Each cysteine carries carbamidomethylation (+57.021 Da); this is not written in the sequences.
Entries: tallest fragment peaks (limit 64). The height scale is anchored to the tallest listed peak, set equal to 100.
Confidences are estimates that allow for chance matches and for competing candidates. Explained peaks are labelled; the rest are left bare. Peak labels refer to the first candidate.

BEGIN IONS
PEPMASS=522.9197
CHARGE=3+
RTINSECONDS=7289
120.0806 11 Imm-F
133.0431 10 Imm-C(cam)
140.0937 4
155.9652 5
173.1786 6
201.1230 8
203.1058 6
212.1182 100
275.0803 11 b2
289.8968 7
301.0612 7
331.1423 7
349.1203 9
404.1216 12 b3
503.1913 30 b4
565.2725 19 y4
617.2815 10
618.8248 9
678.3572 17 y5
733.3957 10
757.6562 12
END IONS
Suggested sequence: NCEVLCLIDQFR
Conf.: good
Modified residues: only the fixed ones
Chemical formula: C66H107N19O21S2
Monoisotopic mass: 1565.7330 Da
Share of listed intensity explained: 36%
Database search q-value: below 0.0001
Source protein: Low-density lipoprotein receptor-related protein 6 (Lrp6, O88572)
Position in protein: 1321-1332
Taxon: Mus musculus
Measured neutral mass: 1565.737 Da

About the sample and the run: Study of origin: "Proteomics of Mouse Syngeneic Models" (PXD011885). The sample derives from Mus musculus. Conditions of this sample: strain: LLCsr; tumor type: lung cancer; extract: membrane-enriched fraction. Protease used: trypsin. The fragmentation method was HCD, and the measurements were made on Q Exactive.